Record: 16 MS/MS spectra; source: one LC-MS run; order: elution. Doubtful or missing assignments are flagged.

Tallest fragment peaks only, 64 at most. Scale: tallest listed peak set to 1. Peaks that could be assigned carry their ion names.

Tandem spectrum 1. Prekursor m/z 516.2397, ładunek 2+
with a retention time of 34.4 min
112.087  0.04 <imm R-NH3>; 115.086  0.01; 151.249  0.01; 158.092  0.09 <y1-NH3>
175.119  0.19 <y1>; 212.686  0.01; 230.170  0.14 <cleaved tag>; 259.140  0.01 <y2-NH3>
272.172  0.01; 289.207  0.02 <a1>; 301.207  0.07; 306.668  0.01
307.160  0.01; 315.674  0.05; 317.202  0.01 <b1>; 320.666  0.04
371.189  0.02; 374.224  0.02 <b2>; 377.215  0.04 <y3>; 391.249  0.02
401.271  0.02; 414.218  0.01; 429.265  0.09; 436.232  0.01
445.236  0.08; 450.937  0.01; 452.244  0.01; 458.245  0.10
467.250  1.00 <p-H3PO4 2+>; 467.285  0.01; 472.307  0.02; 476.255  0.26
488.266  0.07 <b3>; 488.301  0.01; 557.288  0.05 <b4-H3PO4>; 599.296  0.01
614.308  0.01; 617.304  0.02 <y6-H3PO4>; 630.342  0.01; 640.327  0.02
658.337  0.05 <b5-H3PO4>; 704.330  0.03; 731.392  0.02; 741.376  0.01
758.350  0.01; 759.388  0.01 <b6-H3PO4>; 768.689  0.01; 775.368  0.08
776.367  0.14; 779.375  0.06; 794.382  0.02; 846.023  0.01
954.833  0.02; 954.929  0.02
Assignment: (+229.16)-SGNS(+79.97)TTR
Confidence in the match: medium, 80%

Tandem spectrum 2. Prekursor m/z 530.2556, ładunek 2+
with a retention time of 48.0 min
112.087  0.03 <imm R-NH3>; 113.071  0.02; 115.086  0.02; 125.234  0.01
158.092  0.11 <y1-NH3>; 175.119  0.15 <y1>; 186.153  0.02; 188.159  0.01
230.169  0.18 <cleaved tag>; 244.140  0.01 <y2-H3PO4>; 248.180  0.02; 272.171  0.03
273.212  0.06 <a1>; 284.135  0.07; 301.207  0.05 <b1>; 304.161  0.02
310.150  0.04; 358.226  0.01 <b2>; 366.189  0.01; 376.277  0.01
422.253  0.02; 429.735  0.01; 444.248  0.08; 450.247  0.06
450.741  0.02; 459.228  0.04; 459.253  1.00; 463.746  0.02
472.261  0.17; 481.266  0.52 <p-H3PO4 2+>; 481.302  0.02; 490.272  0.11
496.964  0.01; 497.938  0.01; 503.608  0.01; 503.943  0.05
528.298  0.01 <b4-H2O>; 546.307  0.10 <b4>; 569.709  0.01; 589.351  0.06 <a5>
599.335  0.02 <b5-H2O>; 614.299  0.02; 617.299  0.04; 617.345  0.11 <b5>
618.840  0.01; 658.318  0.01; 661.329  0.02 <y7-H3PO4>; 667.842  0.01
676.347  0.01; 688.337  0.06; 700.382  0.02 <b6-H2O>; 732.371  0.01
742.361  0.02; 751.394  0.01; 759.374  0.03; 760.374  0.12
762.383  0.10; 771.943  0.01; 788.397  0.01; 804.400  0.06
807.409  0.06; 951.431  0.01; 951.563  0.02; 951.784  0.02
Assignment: (+229.16)-AGTSATS(+79.97)R
Confidence in the match: medium, 80%
Lower-ranked matches: (+229.16)-AGTSAT(+79.97)SR, very low, 5%

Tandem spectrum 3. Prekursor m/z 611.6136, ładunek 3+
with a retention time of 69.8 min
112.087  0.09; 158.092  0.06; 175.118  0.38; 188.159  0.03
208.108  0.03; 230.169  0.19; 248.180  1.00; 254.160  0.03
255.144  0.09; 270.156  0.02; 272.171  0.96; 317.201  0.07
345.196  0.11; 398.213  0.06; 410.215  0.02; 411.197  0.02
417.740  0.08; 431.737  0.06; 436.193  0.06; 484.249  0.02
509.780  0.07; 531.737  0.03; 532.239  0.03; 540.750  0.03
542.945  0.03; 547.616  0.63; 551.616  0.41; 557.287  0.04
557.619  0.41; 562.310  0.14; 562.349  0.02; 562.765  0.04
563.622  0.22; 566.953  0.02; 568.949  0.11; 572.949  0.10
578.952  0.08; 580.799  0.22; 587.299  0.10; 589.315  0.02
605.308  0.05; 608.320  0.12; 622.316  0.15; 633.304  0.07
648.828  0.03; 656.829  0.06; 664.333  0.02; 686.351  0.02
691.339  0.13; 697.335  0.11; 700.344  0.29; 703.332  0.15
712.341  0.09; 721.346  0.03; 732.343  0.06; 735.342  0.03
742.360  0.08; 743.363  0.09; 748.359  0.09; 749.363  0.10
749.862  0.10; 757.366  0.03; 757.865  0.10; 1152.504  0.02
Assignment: none found

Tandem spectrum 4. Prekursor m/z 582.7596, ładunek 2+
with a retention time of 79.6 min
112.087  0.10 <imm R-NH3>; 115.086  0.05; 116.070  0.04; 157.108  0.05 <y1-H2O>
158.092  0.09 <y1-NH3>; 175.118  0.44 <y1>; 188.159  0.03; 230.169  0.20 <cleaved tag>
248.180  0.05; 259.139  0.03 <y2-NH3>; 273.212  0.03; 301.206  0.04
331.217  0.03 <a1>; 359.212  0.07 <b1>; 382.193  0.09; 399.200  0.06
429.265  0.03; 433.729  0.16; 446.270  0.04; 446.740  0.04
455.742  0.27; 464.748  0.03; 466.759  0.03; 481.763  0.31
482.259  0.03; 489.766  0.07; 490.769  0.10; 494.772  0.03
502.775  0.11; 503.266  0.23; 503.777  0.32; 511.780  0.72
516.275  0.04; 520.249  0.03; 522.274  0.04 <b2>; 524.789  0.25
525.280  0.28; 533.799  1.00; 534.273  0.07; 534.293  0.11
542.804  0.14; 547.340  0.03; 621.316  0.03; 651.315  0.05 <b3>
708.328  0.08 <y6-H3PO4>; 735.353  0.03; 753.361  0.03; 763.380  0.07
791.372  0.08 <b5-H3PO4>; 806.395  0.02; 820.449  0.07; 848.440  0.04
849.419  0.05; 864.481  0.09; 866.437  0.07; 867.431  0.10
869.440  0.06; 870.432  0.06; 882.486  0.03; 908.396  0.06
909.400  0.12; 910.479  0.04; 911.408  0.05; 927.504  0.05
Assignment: (+229.16)-EYES(+79.97)ATR
Confidence in the match: medium, 70%

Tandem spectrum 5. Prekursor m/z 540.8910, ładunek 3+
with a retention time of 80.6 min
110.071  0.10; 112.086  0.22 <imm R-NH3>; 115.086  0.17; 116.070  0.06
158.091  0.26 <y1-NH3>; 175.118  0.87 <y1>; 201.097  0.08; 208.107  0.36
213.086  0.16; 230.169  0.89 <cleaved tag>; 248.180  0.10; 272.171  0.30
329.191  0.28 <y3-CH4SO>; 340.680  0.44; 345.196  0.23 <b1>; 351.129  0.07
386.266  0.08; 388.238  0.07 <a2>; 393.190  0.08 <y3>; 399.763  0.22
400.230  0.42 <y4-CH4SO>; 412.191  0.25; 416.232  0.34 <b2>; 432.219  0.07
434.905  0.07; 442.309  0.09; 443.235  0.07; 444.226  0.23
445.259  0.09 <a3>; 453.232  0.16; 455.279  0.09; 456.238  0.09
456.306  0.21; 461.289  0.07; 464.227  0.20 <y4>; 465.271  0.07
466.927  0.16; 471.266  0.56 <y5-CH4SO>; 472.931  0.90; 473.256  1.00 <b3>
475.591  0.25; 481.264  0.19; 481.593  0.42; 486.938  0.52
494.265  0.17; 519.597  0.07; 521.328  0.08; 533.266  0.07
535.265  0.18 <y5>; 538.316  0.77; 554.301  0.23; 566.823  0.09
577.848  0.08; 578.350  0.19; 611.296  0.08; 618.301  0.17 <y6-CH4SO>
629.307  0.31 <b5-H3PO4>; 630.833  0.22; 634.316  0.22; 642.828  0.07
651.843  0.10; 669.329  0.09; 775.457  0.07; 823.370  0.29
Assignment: (+229.16)-DAGSS(+79.97)PDM(+15.99)AAAM(+15.99)R
Confidence in the match: medium, 70%
Lower-ranked matches: (+229.16)-DAGS(+79.97)SPDM(+15.99)AAAM(+15.99)R, very low, 20%

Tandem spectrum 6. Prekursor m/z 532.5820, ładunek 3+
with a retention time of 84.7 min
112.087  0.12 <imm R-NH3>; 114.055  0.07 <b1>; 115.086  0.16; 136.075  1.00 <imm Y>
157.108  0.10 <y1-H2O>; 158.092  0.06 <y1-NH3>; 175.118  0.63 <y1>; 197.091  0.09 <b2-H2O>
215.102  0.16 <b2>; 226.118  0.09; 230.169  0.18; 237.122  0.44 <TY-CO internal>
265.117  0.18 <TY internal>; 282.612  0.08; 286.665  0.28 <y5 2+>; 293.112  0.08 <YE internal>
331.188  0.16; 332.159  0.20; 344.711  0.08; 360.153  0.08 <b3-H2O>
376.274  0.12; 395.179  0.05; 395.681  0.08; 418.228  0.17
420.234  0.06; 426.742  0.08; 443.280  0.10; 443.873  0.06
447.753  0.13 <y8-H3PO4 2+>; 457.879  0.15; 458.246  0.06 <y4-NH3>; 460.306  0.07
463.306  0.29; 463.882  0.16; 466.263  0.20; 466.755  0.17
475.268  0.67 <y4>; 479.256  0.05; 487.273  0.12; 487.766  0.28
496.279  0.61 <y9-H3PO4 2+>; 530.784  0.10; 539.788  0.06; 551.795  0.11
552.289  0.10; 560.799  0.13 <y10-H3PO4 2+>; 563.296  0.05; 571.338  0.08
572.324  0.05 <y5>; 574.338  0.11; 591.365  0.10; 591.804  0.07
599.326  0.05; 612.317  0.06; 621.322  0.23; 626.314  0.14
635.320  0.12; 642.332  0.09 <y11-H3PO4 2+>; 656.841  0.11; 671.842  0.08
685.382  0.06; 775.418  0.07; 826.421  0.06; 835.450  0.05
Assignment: (+42.01)-ATYEPPRS(+79.97)PGSRR
Confidence in the match: fairly high, 95%
Monoisotopic mass: 1594.7253 Da; Matched intensity: 50%; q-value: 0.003

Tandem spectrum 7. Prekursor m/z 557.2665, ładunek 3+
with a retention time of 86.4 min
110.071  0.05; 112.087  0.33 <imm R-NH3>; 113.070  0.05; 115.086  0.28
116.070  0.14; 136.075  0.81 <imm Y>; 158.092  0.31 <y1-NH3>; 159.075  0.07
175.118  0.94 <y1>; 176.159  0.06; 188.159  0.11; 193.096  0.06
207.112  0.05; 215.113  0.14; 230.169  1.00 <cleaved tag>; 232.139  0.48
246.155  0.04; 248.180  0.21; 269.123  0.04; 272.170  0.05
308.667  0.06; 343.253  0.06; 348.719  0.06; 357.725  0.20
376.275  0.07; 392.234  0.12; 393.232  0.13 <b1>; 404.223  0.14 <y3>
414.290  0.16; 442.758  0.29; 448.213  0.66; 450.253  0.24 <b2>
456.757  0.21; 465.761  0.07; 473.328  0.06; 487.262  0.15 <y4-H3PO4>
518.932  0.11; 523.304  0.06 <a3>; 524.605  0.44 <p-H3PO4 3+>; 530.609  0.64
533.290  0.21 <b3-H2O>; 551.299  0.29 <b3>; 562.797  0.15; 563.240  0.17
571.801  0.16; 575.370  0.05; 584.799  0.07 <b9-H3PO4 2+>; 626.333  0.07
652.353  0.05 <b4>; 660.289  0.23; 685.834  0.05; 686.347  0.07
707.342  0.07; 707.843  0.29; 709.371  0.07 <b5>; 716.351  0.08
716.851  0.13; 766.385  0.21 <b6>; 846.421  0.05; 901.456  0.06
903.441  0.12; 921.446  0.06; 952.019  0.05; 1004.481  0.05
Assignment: (+229.16)-YGTTGGYRT(+79.97)TQR
Confidence in the match: fairly high, 85%
Monoisotopic mass: 1668.7824 Da; Matched intensity: 46%; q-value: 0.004

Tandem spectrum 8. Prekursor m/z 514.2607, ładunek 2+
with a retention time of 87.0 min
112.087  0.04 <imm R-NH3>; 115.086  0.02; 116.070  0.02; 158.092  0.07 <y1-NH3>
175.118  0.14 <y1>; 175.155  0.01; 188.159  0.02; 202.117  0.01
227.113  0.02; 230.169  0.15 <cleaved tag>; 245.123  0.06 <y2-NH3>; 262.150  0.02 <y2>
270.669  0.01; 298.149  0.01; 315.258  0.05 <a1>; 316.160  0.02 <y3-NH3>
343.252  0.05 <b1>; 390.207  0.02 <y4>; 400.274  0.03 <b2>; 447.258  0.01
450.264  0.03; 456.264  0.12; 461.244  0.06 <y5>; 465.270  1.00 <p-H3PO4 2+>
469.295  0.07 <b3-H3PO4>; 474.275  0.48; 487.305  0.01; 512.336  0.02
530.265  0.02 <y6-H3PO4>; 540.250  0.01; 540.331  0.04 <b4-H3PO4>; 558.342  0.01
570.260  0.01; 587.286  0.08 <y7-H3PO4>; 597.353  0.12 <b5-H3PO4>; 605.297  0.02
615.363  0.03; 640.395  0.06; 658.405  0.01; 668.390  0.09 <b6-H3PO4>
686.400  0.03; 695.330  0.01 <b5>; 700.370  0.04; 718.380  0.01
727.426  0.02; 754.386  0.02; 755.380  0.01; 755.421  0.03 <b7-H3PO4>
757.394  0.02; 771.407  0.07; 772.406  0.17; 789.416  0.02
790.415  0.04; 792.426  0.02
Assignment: (+229.16)-LGS(+79.97)AGASR
Confidence in the match: high, 98%
Monoisotopic mass: 1026.5062 Da; Matched intensity: 60%; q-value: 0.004

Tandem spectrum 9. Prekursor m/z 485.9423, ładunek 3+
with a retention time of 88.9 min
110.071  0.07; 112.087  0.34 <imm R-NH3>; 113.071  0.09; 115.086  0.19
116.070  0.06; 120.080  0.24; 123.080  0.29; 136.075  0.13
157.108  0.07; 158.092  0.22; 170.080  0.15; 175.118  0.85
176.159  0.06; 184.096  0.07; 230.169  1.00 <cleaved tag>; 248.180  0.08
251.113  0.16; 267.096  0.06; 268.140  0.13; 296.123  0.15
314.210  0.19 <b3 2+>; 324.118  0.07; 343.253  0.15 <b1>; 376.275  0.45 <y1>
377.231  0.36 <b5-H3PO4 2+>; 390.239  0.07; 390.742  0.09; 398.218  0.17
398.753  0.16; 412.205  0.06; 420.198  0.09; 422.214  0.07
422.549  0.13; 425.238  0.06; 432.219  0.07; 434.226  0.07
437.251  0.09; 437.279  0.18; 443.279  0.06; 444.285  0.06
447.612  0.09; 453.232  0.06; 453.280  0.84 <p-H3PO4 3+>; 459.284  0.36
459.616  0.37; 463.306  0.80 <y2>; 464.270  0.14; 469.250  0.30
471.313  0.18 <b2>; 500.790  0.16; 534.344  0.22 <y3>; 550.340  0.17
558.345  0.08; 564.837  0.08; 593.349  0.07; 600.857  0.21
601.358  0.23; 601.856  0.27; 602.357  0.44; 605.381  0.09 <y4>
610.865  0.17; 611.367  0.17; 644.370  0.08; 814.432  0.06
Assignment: (+229.16)-LQRGS(+79.97)AASK(+229.16)
Confidence in the match: fairly high, 90%
Monoisotopic mass: 1454.8012 Da; Matched intensity: 36%; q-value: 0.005

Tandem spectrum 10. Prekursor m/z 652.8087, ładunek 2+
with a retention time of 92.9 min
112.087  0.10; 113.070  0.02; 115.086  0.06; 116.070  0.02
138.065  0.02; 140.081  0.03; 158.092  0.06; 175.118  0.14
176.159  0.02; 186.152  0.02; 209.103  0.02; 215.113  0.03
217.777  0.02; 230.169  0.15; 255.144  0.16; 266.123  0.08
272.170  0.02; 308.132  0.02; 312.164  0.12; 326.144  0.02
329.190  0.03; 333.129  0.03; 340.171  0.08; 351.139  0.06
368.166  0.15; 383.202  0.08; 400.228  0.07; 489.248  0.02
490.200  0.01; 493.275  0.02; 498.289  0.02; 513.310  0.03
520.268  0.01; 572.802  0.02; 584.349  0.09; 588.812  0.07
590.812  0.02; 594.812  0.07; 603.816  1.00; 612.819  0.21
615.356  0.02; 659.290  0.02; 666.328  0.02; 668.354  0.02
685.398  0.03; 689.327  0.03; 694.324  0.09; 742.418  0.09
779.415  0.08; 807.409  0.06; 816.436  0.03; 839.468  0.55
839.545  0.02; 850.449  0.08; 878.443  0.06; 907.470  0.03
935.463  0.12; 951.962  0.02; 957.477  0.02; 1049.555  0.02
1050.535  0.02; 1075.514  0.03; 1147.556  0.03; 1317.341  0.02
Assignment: unknown

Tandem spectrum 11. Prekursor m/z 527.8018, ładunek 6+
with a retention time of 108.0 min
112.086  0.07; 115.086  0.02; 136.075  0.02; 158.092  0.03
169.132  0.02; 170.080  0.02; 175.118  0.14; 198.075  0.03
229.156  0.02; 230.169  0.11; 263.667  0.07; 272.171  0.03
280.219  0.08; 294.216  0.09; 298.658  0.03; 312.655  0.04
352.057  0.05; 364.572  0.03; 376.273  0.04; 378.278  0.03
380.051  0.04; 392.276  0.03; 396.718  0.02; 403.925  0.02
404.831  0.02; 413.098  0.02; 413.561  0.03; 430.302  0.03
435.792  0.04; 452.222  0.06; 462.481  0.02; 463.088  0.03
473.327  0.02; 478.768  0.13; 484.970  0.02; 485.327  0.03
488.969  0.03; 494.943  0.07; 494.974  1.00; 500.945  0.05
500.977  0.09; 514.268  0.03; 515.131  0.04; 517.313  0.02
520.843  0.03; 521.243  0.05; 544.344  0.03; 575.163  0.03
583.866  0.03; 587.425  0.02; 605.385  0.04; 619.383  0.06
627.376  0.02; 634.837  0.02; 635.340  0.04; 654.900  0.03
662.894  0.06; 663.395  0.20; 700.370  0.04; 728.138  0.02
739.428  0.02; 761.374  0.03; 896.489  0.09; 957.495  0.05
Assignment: unknown

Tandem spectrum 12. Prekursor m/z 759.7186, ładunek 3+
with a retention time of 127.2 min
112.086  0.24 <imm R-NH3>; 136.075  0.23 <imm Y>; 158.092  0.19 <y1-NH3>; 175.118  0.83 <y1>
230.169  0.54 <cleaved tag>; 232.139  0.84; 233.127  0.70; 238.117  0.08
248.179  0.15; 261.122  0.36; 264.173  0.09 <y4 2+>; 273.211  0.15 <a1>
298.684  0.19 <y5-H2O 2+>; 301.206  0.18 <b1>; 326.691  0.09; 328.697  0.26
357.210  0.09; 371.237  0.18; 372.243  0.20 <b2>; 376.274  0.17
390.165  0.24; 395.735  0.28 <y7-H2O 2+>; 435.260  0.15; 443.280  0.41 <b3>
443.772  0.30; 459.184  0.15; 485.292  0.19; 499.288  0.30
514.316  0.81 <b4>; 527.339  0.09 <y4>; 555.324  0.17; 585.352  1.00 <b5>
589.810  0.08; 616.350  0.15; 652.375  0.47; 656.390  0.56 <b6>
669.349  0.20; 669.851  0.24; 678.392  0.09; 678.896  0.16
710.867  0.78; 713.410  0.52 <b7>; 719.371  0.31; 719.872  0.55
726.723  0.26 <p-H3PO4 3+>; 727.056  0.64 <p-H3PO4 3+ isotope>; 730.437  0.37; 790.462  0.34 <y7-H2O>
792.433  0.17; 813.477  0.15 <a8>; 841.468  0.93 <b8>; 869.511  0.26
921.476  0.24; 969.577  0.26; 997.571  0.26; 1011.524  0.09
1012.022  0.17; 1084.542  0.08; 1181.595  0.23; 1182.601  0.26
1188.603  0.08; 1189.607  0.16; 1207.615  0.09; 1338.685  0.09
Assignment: (+229.16)-AAAAAAGQPY(+79.97)ESAPPSPVRR picked at isotope +1
Confidence in the match: fairly high, 90%
Monoisotopic mass: 2275.1313 Da; Matched intensity: 46%

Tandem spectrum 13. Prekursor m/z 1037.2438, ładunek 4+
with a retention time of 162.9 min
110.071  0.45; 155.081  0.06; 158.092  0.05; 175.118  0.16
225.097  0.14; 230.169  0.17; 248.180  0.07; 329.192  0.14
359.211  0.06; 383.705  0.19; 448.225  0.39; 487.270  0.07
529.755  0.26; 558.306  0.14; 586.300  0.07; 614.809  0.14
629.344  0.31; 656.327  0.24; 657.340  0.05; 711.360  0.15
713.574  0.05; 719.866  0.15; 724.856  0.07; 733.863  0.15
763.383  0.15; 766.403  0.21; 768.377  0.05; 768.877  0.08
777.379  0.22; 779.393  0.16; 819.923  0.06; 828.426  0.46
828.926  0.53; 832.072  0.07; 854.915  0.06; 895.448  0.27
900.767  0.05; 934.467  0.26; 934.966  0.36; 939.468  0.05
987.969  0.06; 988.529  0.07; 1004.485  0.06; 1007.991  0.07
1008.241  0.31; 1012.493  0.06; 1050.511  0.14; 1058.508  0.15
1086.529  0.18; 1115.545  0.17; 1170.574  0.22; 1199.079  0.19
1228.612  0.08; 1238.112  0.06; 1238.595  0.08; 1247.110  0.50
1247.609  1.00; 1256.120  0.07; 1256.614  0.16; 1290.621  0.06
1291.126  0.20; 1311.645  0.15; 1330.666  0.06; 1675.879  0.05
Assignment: unidentified

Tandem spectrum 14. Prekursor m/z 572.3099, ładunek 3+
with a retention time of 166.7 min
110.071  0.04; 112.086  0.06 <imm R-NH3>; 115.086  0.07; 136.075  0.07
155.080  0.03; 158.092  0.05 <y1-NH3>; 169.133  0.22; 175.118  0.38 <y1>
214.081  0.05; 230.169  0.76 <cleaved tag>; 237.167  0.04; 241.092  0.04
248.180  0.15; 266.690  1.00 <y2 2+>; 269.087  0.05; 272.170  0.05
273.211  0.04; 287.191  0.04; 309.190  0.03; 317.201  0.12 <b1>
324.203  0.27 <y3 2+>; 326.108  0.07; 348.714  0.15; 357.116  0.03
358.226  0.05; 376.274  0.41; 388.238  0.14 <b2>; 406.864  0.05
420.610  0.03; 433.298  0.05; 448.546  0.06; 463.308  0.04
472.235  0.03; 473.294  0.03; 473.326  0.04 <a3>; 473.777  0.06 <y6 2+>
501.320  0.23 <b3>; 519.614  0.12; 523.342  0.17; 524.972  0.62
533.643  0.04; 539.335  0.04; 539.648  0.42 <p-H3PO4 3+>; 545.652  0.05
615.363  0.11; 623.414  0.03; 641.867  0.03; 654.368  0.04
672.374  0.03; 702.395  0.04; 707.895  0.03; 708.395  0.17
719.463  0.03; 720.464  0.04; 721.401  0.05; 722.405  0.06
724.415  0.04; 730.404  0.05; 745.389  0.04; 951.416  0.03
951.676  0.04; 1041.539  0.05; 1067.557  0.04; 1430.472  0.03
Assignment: (+229.16)-SALTS(+79.97)ALDDK(+229.16)R
Confidence in the match: low, 50%
Lower-ranked matches: (+229.16)-SALT(+79.97)SALDDK(+229.16)R, very low, 20%

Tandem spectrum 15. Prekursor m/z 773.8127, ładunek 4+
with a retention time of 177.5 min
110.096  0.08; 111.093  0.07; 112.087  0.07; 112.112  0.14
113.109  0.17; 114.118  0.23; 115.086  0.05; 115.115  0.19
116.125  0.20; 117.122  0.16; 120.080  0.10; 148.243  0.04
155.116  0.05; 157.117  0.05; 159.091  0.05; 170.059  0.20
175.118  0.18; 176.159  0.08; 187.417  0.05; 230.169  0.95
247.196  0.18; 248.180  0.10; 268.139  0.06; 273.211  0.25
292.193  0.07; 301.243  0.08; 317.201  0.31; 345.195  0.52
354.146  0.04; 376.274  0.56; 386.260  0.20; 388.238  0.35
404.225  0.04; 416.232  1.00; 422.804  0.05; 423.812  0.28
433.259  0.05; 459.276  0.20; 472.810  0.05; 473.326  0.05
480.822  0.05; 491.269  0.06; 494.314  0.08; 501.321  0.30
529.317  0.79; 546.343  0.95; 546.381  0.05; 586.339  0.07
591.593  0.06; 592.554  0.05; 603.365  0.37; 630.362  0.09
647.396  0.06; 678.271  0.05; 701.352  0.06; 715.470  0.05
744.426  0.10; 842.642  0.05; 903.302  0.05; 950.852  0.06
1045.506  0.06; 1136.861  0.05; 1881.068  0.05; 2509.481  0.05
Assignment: none found

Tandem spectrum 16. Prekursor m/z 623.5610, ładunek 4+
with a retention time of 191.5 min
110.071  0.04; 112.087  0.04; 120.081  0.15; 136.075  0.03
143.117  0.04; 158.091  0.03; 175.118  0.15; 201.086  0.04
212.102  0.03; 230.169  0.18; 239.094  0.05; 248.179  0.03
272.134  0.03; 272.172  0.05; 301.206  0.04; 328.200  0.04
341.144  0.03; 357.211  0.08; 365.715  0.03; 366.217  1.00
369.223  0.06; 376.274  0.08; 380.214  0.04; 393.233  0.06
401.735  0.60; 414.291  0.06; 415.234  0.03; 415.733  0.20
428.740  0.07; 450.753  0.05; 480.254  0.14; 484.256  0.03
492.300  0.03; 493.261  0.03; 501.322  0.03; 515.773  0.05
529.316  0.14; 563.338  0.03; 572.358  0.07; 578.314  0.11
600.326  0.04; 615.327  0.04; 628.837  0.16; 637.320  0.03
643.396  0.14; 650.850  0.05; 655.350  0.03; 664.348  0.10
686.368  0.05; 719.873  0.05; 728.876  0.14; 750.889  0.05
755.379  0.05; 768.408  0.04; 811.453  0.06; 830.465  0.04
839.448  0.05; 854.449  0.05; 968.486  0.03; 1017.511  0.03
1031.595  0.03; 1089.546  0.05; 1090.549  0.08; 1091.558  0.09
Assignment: no confident match

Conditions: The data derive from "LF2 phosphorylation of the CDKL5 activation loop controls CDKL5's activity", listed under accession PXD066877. The material is from Chlamydomonas reinhardtii. Sample details: method: TMT 6-plex, Q Exactive Plus. Protein digestion was performed with trypsin. The fragments were produced by HCD.